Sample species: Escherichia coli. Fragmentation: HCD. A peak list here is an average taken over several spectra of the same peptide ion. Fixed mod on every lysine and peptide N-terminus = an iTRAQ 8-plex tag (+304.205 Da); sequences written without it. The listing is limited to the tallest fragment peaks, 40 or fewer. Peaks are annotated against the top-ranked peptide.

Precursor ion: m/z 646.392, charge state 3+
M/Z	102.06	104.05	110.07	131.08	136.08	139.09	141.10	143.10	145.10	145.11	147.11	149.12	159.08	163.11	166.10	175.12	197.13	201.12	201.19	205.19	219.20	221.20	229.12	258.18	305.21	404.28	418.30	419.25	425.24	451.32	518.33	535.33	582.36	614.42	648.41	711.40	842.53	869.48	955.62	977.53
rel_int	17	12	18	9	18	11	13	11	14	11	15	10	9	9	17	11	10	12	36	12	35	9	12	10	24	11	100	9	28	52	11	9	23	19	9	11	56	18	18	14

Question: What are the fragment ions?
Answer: 451.32 = y1 +K, 582.36 = y2 +M, 711.40 = y3 +E, 869.48 = y5 +SA, 418.30 = b1 +L, 614.42 = b3 +PV, 842.53 = b5 +LD, 955.62 = b6 +L, 131.08 = internal SA-CO, 159.08 = internal SA, 197.13 = internal PV, 201.12 = internal IS, 229.12 = internal LD, 425.24 = internal PVLD, 102.06 = immonium E, 104.05 = immonium M, 305.21 = tag ion

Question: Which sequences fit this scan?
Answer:
- LPVLDLISAEMK (99%)

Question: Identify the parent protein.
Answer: Acetyl esterase (aes, P23872), residues 7 to 18.

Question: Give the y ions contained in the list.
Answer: y1, y2, y3 and y5.

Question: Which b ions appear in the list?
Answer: b1, b3, b5 and b6.

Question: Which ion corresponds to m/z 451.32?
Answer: m/z 451.32 is due to y1, that is, the last residue (K), charge 1+.